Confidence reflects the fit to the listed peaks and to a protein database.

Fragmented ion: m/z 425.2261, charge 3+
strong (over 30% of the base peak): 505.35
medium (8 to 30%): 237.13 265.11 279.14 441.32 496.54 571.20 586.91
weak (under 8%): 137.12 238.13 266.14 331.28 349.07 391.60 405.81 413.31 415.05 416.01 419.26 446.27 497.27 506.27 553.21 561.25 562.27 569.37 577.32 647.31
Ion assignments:
m/z 561.25: y4
m/z 441.32: y7++
m/z 505.35: y8++
m/z 586.91: y9++
m/z 265.11: b2
m/z 577.32: b5
m/z 415.05: b7++
m/z 496.54: y8-H2O++
m/z 237.13: a2
m/z 419.26: parent-H2O+++
m/z 562.27: y4 13C
Rank 1: TYQAIK(+8)DFNR(+10)
Reliability: very high, 99%
Calculated mass: 1272.6582 Da
Share of listed intensity explained: 75%
Bonds covered: 6 of 9
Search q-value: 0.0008
Neutral mass: 1272.656 Da
Residues the ladder does not order: A4-I5, F8-R10

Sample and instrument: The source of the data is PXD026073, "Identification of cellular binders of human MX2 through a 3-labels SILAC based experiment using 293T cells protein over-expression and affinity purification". Sample source (organism): Homo sapiens. Sample conditions: strain: 293T; material: cell lysate; extract: streptavidin affinity purification. Protease used: trypsin. Instrument: LTQ Orbitrap Velos. Fragment tolerance: 0.5 m/z.